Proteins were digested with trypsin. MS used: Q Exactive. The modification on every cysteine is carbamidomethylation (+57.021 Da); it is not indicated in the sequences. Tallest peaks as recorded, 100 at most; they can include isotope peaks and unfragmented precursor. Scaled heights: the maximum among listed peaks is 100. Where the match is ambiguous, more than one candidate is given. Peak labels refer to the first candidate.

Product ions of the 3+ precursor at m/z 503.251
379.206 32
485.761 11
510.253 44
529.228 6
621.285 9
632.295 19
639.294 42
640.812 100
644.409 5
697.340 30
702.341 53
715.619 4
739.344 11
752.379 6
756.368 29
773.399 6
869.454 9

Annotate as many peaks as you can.
379.21 y3, 510.25 y4, 639.29 y5, 752.38 y6, 640.81 y10++, 756.37 b6, 869.45 b7, 621.29 y5-H2O, 632.30 y10-NH3++, 739.34 b6-NH3

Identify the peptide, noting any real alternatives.
NLNREELEMGFR (very high, 99%)

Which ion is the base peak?
At m/z 640.812: y10++, corresponding to the last 10 residues (NREELEMGFR), charge 2+.

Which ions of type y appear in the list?
y3, y4, y5, y6 and y10.

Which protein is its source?
At1g15730/F7H2_7 (At1g15730, Q9LMR1), residues 433 to 444 (shared; other genes: 2).

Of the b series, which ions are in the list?
b6 and b7.